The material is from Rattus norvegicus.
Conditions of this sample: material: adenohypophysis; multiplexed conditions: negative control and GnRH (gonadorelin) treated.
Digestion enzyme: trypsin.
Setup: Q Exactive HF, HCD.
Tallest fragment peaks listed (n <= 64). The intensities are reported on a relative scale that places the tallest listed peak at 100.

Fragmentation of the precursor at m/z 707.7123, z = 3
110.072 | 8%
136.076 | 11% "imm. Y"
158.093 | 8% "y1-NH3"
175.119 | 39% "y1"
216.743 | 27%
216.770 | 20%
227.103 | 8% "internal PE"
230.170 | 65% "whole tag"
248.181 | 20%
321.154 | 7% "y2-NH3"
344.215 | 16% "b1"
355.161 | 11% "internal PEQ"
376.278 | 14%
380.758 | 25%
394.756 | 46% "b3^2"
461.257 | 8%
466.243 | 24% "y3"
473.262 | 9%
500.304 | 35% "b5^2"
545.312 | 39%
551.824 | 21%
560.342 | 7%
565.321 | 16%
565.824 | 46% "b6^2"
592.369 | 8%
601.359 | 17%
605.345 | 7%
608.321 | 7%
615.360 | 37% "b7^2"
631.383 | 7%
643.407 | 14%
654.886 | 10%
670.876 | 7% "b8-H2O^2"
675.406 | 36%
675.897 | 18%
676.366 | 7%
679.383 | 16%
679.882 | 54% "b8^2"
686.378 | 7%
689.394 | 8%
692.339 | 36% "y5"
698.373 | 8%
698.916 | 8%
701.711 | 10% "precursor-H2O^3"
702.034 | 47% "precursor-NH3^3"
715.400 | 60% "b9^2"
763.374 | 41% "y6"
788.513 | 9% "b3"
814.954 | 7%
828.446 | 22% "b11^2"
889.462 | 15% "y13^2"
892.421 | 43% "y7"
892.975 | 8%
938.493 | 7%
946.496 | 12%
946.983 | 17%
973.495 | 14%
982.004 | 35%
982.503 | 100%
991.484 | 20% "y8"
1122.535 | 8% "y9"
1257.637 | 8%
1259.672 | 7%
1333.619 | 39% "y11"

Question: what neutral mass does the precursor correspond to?
2120.115 Da. Working: subtract the proton mass 1.00728 from the m/z, then multiply by 3.

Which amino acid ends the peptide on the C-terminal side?
Residue: arginine (R).

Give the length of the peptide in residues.
It has 14 residues.

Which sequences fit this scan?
{"(+229.16)-NSK(+229.16)PNMVEAPEQYR": 0.99}

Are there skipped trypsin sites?
Missed sites: 0.

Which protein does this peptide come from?
protein-tyrosine-phosphatase (Ptprk, A0ABK0LF19), residues 1459 to 1472.